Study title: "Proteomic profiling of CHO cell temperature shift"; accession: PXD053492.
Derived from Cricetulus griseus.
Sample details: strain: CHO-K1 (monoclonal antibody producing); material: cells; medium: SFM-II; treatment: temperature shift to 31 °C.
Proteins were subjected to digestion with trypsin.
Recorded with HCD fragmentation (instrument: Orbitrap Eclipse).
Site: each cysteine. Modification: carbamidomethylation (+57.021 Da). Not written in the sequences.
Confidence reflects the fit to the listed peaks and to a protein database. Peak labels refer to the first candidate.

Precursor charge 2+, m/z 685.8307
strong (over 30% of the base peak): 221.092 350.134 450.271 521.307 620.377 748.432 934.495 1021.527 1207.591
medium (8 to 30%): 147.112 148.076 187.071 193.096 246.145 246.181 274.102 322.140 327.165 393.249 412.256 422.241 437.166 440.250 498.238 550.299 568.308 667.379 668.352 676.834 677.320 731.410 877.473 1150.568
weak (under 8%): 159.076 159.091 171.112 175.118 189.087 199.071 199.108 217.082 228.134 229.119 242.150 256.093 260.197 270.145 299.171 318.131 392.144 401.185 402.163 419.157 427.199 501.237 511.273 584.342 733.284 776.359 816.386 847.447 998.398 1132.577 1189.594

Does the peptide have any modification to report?
No modification to report.

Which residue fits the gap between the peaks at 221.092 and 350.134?
Peak-to-peak difference 129.042; matches glutamate (E), residue mass 129.043.

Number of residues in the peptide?
It contains 13 residues.

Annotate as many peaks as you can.
y1 +K	147.112
y2 +V	246.181
y3 +F	393.249
y4 +G	450.271
y5 +A	521.307
y6 +V	620.377
y7 +Q	748.432
y8 +E	877.473
y9 +G	934.495
y10 +S	1021.527
y10^2	511.273
y11 +E	1150.568
y12 +G	1207.591
b2 +YG	221.092
b3 +E	350.134
b4 +S	437.166
y7-17	731.410
y12-18	1189.594
b4-18	419.157
b7-18	733.284
a2	193.096
a3	322.140
precursor-18^2	676.834
precursor-17^2	677.320
internal GE-28	159.076
internal VA	171.112
internal GE	187.071
internal ES-28	189.087
internal ES-18	199.071
internal ES	217.082
internal QV	228.134
internal GES-18	256.093
internal GES	274.102
internal QVA	299.171
internal SGEQ	402.163

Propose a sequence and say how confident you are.
YGESGEQVAGFVK (confidence 99%)

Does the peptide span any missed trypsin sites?
None present.

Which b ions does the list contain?
b2, b3 and b4.